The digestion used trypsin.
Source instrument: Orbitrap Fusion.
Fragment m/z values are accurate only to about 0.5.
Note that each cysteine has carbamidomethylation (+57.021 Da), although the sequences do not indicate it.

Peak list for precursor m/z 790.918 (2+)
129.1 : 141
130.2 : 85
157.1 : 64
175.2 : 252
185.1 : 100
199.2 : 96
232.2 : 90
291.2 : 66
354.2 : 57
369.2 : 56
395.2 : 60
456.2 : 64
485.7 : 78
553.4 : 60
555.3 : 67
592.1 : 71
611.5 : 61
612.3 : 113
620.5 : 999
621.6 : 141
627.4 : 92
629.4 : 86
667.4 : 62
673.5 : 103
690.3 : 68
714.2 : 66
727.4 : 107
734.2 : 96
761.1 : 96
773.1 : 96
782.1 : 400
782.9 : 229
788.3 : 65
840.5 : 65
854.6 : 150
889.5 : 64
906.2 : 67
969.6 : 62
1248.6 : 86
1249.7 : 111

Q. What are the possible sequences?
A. LLDGGRDLWVSHGR 0.99

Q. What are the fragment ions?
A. 157.1 y1-H2O | 175.2 y1 | 199.2 a2 | 232.2 y2 | 369.2 y3 | 555.3 y5 | 611.5 y11-H2O^2 | 612.3 b6 | 620.5 y11^2 | 727.4 b7 | 782.1 precursor-H2O^2 | 840.5 b8 | 854.6 y7 | 969.6 y8

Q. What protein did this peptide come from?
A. Sulfurtransferase (MSMEG_1809, A0QTE3), residues 121 to 134.

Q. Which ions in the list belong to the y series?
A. y1, y2, y3, y5, y7, y8 and y11.